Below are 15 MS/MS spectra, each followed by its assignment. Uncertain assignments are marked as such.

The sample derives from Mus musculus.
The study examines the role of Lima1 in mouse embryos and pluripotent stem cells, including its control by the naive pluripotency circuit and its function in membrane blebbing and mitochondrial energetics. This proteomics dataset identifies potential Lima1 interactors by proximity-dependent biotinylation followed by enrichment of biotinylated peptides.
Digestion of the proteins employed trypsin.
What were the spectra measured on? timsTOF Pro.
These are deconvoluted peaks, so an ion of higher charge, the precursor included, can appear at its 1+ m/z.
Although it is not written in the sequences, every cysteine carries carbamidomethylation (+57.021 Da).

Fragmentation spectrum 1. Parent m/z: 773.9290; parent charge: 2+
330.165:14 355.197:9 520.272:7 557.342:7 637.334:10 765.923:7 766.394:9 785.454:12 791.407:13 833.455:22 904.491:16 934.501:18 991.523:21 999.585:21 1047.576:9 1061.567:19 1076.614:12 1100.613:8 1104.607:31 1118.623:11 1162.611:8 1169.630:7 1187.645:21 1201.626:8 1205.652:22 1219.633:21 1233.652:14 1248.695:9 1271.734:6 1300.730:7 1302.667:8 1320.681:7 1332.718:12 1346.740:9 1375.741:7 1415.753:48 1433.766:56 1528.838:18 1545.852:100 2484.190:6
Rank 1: no reliable match

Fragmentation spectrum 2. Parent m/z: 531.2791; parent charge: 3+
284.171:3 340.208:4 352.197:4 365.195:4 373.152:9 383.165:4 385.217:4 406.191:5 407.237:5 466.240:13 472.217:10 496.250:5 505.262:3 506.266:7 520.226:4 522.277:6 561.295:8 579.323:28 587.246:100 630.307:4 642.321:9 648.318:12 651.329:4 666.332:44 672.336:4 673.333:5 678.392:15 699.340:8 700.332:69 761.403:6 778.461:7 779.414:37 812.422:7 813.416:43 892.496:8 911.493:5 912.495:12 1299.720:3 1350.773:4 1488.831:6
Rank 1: none found

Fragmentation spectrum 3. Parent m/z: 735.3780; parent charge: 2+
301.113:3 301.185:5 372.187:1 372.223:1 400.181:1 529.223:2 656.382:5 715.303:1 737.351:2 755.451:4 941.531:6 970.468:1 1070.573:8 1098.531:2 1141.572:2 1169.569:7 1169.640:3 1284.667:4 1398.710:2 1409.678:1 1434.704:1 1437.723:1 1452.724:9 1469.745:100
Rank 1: no reliable match

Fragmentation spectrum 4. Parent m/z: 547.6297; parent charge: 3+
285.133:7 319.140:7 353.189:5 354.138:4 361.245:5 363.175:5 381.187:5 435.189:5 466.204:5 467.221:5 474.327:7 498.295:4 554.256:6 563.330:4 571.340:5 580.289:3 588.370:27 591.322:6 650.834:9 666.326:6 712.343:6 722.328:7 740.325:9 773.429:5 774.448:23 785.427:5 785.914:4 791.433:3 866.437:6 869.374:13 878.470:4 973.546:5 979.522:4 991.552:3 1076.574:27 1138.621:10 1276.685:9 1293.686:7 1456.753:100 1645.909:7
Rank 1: none found

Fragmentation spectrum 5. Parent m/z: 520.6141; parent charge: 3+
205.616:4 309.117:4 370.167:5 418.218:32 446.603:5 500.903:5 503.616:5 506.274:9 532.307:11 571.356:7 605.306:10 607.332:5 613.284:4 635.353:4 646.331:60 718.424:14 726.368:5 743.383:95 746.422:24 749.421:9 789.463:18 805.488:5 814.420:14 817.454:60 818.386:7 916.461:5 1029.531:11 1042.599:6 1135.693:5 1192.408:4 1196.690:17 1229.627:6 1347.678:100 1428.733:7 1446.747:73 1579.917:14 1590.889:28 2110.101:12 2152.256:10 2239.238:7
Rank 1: unidentified

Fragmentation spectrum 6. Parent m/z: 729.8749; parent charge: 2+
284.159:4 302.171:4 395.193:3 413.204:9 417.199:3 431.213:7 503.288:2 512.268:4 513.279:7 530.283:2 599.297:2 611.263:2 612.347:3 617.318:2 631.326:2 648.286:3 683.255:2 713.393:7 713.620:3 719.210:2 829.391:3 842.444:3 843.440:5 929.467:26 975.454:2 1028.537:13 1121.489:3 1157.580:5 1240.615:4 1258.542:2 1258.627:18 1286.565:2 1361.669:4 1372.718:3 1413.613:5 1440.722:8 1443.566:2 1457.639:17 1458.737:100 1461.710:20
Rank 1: no confident match

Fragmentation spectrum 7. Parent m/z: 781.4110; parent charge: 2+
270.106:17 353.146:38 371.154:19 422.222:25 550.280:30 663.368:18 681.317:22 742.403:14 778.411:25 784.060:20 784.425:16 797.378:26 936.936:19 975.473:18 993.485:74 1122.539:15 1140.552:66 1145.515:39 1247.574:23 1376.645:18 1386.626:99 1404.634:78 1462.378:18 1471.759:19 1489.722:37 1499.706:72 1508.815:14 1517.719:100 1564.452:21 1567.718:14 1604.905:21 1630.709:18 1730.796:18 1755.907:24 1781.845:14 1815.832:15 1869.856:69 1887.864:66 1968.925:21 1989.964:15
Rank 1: not identified

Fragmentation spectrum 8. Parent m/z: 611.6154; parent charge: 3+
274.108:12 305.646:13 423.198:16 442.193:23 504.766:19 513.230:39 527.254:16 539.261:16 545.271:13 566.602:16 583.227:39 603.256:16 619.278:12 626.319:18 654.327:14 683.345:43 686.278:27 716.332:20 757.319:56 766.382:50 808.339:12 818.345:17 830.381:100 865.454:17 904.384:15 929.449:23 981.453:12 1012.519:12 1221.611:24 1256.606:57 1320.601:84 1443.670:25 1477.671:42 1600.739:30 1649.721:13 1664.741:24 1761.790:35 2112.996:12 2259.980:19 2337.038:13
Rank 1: unknown

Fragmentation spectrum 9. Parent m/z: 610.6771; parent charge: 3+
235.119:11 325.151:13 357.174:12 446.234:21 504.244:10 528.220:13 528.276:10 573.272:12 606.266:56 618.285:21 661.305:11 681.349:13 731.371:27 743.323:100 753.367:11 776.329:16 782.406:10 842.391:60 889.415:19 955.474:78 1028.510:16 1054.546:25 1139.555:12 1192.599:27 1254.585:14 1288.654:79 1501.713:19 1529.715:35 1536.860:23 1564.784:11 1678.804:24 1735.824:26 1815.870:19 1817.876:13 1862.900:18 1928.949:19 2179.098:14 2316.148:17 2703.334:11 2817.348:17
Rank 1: none found

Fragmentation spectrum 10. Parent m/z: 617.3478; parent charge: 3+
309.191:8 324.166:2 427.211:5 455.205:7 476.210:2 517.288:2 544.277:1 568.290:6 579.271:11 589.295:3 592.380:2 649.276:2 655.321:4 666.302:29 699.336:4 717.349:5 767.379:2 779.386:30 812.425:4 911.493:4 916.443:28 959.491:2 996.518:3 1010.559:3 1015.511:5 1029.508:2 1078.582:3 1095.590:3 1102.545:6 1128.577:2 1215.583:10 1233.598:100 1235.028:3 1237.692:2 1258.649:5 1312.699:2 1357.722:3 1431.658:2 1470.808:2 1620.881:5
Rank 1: unknown

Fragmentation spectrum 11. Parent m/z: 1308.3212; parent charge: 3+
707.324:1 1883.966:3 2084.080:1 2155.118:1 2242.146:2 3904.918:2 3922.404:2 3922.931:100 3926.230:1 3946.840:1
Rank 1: SDLYEVM[+15.9949]QSTLDGLLSASLPVWLENHSAVTVVM[+15.9949]ASK, probability 60%
Assigned peaks: 707.32 (b6), 1883.97 (y17), 2084.08 (y19), 2155.12 (y20), 2242.15 (y21), 3922.93 (precursor)

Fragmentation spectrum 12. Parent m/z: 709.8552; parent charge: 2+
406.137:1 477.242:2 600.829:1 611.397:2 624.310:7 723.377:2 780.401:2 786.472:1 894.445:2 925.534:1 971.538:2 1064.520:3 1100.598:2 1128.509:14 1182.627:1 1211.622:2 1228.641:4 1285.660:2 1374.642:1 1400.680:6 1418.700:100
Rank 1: unidentified

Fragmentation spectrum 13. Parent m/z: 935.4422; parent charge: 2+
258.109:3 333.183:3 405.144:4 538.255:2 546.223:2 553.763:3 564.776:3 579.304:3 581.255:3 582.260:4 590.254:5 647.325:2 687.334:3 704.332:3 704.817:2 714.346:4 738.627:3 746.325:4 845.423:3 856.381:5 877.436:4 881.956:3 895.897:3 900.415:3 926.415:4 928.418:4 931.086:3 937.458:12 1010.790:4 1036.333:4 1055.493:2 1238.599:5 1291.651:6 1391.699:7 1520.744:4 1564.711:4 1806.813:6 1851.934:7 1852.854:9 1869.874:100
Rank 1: not identified

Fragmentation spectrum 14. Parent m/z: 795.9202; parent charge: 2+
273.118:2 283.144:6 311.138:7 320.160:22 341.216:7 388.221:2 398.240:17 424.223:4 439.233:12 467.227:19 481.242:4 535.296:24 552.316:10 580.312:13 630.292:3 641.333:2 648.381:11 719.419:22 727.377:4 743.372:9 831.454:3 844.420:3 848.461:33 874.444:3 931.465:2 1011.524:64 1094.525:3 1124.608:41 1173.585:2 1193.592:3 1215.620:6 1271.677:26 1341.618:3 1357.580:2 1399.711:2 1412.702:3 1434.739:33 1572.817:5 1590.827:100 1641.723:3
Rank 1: unknown

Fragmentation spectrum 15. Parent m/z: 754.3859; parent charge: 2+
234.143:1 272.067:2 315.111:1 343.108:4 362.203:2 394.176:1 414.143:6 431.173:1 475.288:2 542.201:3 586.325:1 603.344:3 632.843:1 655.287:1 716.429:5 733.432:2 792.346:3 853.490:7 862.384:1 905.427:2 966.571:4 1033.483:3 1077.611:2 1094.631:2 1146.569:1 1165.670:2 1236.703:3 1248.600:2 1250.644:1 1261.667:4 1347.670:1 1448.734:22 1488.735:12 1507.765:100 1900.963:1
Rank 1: no reliable match